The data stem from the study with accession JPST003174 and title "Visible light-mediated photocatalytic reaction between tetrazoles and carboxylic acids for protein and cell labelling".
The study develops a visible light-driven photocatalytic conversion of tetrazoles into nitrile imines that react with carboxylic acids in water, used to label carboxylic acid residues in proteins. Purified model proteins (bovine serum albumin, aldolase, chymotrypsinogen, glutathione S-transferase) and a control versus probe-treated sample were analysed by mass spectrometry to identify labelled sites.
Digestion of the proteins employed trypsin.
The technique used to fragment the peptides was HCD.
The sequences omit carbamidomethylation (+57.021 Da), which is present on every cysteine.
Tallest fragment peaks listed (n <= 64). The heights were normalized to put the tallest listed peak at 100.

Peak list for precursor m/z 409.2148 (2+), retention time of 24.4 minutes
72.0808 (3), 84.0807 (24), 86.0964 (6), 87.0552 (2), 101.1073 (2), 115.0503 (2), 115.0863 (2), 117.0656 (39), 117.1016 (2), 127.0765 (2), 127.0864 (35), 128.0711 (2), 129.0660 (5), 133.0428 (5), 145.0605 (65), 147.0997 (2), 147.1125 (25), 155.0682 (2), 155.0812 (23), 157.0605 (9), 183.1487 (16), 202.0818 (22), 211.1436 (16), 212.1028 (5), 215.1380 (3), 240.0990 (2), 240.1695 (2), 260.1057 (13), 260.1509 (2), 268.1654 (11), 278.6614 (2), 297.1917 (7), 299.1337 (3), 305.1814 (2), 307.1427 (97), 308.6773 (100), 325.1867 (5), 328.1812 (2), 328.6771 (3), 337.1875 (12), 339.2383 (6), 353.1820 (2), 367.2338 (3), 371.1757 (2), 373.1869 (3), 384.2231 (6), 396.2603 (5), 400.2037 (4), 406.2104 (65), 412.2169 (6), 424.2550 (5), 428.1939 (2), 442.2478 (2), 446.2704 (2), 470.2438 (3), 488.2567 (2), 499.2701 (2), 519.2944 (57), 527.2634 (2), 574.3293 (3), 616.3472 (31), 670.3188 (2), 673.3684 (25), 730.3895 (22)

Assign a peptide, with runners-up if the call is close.
SGGPLVCK (confident, 99%)

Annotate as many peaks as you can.
y5++ 308.6773
y2+ 307.1427
y3+ 406.2104
b2+ 145.0605
y4+ 519.2944
a2+ 117.0656
GP-CO internal 127.0864
y5+ 616.3472
y6+ 673.3684
y1+ 147.1125
Imm-K-NH3 84.0807
GP internal 155.0812
b3+ 202.0818
y7+ 730.3895
PL-CO internal 183.1487
PL internal 211.1436
VC internal 260.1057
y6++ 337.1875
GPL internal 268.1654
Imm-L/I 86.0964
a5+ 384.2231
b5+ 412.2169
GGPL internal 325.1867
Imm-C(cam) 133.0428
GGP internal 212.1028
LVC internal 373.1869
Imm-V 72.0808
PLVC internal 470.2438
GPLV internal 367.2338
y6-NH3++ 328.6771
b4+ 299.1337
GG internal 115.0503
GG-CO internal 87.0552
Imm-K 101.1073
y4++ 260.1509

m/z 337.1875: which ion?
At m/z 337.1875: y6++, corresponding to the last 6 residues (GPLVCK), charge 2+.

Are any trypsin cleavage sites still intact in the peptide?
Missed sites: 0.